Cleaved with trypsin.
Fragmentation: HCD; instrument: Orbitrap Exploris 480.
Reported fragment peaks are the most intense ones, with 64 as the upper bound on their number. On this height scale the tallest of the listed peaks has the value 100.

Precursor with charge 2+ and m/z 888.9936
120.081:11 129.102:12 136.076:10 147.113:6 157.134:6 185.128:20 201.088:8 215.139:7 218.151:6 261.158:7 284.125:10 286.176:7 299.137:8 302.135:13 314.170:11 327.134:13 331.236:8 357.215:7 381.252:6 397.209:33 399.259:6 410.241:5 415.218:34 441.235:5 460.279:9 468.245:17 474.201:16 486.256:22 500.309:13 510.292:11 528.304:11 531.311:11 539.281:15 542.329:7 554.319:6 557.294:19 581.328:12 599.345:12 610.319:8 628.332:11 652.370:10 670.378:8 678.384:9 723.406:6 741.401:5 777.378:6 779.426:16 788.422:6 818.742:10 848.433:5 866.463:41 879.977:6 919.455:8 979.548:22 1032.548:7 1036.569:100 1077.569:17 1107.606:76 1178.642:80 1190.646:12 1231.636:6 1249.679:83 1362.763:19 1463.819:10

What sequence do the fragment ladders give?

In neutral form, the 2+ precursor at m/z 888.9936 has a mass of 1775.973 Da.

We read the y series from the C-terminus, starting from water plus a proton (19.018):
y1 147.113: +128.095 = K
y2 218.151: +71.038 = A
y3 331.236: +113.085 = L/I
y4 460.279: +129.043 = E
y5 531.311: +71.032 = A
y6 678.384: +147.073 = F
y7 779.426: +101.042 = T
y8 866.463: +87.037 = S
y9 979.548: +113.085 = L/I
y10 1036.569: +57.021 = G
y11 1107.606: +71.037 = A
y12 1178.642: +71.036 = A
y13 1249.679: +71.037 = A
y14 1362.763: +113.084 = L/I
y15 1463.819: +101.056 = T
Gap from the last y ion to MH+: 313.16 = unidentified residues

Take a proton (1.007) as the start and read the b series from the N-terminus:
b2 185.128: +184.121 = a gap that could be A + L/I
b3 314.170: +129.042 = E
b4 415.218: +101.048 = T
b5 528.304: +113.086 = L/I
b6 599.345: +71.041 = A
b7 670.378: +71.033 = A

Putting the steps together: <184.121>ETLAAAGLSTFAELAK. This is not a full sequence. L stands for leucine or isoleucine, which have the same mass.

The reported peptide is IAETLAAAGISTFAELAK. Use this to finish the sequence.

184.121: IA, 184.121 by calculation
Peptide mass: 1775.967 Da (calculated).

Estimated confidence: secure
Labelled peaks:
120.081,imm(F)
129.102,y1-H2O
147.113,y1
157.134,a2
185.128,b2
201.088,int(AE)
215.139,int(TL)
218.151,y2
284.125,int(AET-H2O)
286.176,a3
302.135,int(AET)
314.170,b3
331.236,y3
357.215,int(TLAA)
397.209,b4-H2O
415.218,b4
460.279,y4
500.309,a5
510.292,b5-H2O
528.304,b5
531.311,y5
581.328,b6-H2O
599.345,b6
652.370,b7-H2O
670.378,b7
678.384,y6
723.406,b8-H2O
779.426,y7
788.422,y16-NH3 2+
866.463,y8
979.548,y9
1036.569,y10
1107.606,y11
1178.642,y12
1249.679,y13
1362.763,y14
1463.819,y15